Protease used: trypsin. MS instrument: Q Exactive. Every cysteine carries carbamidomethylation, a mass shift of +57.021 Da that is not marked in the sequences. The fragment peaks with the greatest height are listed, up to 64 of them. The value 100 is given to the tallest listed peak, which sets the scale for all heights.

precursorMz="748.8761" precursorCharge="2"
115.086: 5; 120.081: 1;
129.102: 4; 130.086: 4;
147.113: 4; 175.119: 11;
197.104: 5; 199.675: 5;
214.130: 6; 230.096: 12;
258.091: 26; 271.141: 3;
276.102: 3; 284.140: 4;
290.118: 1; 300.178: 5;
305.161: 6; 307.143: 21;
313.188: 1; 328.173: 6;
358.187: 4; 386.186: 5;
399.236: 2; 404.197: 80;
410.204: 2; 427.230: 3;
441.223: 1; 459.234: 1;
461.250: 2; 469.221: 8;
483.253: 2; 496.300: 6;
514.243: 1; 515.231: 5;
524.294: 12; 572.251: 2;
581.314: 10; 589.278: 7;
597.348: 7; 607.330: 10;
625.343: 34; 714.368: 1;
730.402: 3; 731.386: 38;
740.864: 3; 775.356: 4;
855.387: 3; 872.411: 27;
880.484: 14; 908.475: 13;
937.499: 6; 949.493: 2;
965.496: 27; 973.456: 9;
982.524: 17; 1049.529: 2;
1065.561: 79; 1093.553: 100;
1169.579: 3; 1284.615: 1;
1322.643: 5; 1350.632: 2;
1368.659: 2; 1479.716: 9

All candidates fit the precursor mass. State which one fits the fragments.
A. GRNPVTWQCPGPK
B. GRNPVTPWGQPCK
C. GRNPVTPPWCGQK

Pick B, GRNPVTPWGQPCK. Count of matched b and y ions: 9 for A, 17 for B and 10 for C.

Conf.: 99%
Peak annotations: y1-H2O at 129.10, y1-NH3 at 130.09, y1 at 147.11, b2-NH3 at 197.10, b2 at 214.13, int(PC-CO) at 230.10, int(PC) at 258.09, int(PW) at 284.14, y2-NH3 at 290.12, a3 at 300.18, y2 at 307.14, b3 at 328.17, y3-H2O at 386.19, y3 at 404.20, int(PWGQ) at 469.22, b9++ at 483.25, a5 at 496.30, y4-H2O at 514.24, y4-NH3 at 515.23, b5 at 524.29, y5-NH3 at 572.25, y5 at 589.28, a6 at 597.35, b6-H2O at 607.33, b6 at 625.34, y6 at 775.36, y7-NH3 at 855.39, y7 at 872.41, a8 at 880.48, b8 at 908.48, a9 at 937.50, b9 at 965.50, y8 at 973.46, a10 at 1065.56, b10 at 1093.55, y10 at 1169.58, a12 at 1322.64, b12 at 1350.63